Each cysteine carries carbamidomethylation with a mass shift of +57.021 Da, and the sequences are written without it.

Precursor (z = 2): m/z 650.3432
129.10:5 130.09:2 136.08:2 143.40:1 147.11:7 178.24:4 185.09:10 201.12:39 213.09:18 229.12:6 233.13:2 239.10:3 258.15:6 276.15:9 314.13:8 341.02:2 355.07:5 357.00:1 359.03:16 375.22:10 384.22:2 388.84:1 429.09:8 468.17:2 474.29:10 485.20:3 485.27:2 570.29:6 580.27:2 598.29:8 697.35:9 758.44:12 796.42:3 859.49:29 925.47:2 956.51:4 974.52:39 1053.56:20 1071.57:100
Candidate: DLPDTGNIVVEK
How sure: 99%
Alternatives: none in contention
Modifications: none
Molecular formula: C56H94N14O21
Mass error: +0.0 ppm
Bonds covered: 8 of 11
Measured neutral mass: 1298.672 Da
Interpreted peaks: y(10) at 1071.57, a(2) at 201.12, y(9) at 974.52, y(8) at 859.49, y(10)-H2O at 1053.56, internal-PD at 213.09, y(7) at 758.44, internal-PD-CO at 185.09, y(4) at 474.29, y(3) at 375.22, y(2) at 276.15, internal-PDT at 314.13, internal-PDTGNI at 598.29, y(1) at 147.11, b(2) at 229.12, y(2)-H2O at 258.15, y(1)-H2O at 129.10, y(9)-H2O at 956.51, internal-PDTGN at 485.20, y(1)-NH3 at 130.09, internal-GNIV at 384.22, b(9) at 925.47

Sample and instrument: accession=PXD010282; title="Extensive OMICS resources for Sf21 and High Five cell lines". Species in the dataset: Spodoptera frugiperda and Trichoplusia ni. Recorded for this sample: strain: High Five; material: cells; extract: tryptic peptides, high pH reversed-phase prefractionated; method: MaxQuant Andromeda peak list, HCD FTMS. The protein sample was treated with trypsin for digestion. Where isotope peaks gave a fragment's charge, it was converted to its singly charged m/z.